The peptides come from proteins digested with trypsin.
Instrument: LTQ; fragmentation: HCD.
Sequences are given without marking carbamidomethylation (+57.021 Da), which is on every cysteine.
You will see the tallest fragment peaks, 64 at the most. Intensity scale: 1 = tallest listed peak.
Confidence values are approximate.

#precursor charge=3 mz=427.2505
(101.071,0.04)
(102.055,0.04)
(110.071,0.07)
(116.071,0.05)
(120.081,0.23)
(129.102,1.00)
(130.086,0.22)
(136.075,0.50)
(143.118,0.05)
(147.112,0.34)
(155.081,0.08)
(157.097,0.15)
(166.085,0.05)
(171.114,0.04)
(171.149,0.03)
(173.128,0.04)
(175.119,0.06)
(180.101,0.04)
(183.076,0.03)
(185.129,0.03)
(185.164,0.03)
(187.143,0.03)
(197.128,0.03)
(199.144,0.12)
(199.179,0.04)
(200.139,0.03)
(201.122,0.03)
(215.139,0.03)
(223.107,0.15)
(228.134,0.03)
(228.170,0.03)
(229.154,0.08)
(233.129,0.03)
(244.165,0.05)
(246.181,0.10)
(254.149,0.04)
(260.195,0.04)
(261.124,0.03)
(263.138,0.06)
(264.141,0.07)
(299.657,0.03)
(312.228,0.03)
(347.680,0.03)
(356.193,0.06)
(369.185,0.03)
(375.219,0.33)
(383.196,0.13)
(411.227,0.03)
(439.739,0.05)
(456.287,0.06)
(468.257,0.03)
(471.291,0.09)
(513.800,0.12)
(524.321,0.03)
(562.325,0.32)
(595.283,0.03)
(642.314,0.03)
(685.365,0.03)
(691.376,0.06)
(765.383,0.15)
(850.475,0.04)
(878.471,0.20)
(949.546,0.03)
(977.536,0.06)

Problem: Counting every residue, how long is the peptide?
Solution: The peptide has 12 residues.

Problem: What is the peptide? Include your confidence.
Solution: GVPDRPEVALVK, very strong

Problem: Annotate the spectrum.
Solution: y1 147.112; y2 246.181; y8 2+ 456.287; y9 2+ 513.800; y10 2+ 562.325; y10 3+ 375.219; b2 157.097; b3 254.149; y1-NH3 130.086; y2-H2O 228.170; y2-NH3 229.154; a2 129.102; int. VA-CO 143.118; int. VA 171.114; int. AL 185.129; int. VP 197.128; int. PDR 369.185; int. VPDR 468.257; int. PDRPE 595.283; Imm-E 102.055